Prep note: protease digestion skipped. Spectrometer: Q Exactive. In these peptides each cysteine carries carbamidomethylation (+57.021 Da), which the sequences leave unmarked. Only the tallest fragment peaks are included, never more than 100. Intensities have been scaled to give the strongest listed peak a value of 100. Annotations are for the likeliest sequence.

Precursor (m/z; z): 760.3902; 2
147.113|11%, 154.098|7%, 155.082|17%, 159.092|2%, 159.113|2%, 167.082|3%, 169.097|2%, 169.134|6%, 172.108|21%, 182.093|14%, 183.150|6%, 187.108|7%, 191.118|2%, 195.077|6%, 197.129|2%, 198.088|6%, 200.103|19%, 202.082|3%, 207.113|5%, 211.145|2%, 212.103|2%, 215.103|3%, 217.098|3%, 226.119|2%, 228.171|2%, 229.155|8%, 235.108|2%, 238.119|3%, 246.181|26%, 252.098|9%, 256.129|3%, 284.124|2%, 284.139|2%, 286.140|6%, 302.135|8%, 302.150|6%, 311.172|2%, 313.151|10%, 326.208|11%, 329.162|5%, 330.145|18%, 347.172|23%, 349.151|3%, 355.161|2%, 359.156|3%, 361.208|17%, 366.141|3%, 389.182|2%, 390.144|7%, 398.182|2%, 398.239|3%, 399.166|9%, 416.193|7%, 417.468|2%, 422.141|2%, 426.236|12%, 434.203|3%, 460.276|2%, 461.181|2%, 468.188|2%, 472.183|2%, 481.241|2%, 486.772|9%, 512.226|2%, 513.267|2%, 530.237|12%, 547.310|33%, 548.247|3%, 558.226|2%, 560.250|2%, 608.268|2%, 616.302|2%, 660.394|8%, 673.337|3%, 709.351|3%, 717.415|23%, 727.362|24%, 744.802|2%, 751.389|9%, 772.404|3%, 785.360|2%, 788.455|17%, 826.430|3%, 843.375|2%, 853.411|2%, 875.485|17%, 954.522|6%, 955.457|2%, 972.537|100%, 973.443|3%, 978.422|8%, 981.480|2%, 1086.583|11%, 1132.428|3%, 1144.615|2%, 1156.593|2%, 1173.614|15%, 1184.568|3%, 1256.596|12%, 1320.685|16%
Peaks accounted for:
147.113	y1
159.113	int SV-CO
169.097	int SV-H2O
172.108	a2
182.093	b2-H2O
187.108	int SV
200.103	b2
202.082	int SN
207.113	int FS-CO
212.103	int NP
215.103	int VD
217.098	int FS-H2O
228.171	y2-H2O
229.155	y2-NH3
235.108	int FS
238.119	int PSA-H2O
246.181	y2
256.129	int PSA
284.124	int SVD-H2O
302.135	int SVD
313.151	int PSAG
329.162	b3-H2O
330.145	b3-NH3
347.172	b3
349.151	int FSN
361.208	y3
416.193	b4-H2O
426.236	int PSAGI
434.203	b4
460.276	y4
486.772	y10^2
513.267	int PSAGIS
530.237	b5-H2O
547.310	y5
548.247	b5
660.394	y6
717.415	y7
751.389	parent-H2O^2
785.360	b8-H2O
788.455	y8
875.485	y9
954.522	y10-H2O
955.457	b10-H2O
972.537	y10
1086.583	y11
1156.593	y12-NH3
1173.614	y12
1256.596	b13-H2O
1320.685	y13
Suggested sequence: QAFSNPSAGISVDVK (prob. 99%)
Mods: none | Calculated mass: 1518.7678 Da | Precursor error: -1.3 ppm | Cleavages seen: 13 of 14 | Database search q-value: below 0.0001